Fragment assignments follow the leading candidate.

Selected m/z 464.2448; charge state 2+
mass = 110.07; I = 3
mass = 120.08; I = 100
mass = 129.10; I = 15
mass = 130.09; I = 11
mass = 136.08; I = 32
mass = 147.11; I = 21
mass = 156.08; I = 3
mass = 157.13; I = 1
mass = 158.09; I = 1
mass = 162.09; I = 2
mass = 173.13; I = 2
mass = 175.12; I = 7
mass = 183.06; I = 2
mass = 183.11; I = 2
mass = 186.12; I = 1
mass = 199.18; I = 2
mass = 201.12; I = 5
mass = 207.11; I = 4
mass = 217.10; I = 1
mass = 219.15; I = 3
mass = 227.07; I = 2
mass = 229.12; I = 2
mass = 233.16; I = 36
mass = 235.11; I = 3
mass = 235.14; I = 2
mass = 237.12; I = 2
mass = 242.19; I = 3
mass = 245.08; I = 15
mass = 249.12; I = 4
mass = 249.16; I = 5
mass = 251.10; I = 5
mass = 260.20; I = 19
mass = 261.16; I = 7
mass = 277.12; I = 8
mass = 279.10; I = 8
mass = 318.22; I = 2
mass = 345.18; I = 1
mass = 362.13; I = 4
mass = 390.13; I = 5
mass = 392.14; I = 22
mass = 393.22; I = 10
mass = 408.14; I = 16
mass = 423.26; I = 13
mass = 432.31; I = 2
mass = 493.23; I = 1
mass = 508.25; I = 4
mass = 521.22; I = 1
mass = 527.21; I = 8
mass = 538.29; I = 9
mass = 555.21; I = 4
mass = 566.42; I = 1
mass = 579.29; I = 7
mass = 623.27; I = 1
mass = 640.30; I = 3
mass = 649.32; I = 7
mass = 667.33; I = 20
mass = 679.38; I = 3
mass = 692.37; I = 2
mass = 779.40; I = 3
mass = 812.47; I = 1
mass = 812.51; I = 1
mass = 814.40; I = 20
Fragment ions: 147.11 = y1 +K | 260.20 = y2 +L | 423.26 = y3 +Y | 538.29 = y4 +D | 667.33 = y5 +E | 814.40 = y6 +F | 261.16 = b2 +LF | 129.10 = y1-18 | 130.09 = y1-17 | 242.19 = y2-18 | 649.32 = y5-18 | 233.16 = a2 | 227.07 = ED-18 internal | 245.08 = ED internal | 249.12 = FE-28 internal | 251.10 = DY-28 internal | 277.12 = FE internal | 279.10 = DY internal | 390.13 = EDY-18 internal | 392.14 = FED internal | 408.14 = EDY internal | 555.21 = FEDY internal | 120.08 = immonium F | 136.08 = immonium Y
Sequence: LFEDYLK 0.99
Molecular formula: C45H66N8O13
Calculated monoisotopic mass: 926.4749 Da
Precursor mass error: +0.1 ppm
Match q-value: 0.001
Measured neutral mass: 926.475 Da

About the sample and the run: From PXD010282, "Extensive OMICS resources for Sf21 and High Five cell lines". Species listed for the study: Spodoptera frugiperda and Trichoplusia ni. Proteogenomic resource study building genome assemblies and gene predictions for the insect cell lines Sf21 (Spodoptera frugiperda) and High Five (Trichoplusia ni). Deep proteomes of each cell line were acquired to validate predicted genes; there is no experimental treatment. Sample details: strain: Sf21; material: cells; extract: tryptic peptides, high pH reversed-phase prefractionated; method: MaxQuant Andromeda peak list, HCD FTMS. Digest: trypsin. Multiply charged fragments may be listed at their singly charged m/z, since the data were charge-deconvoluted.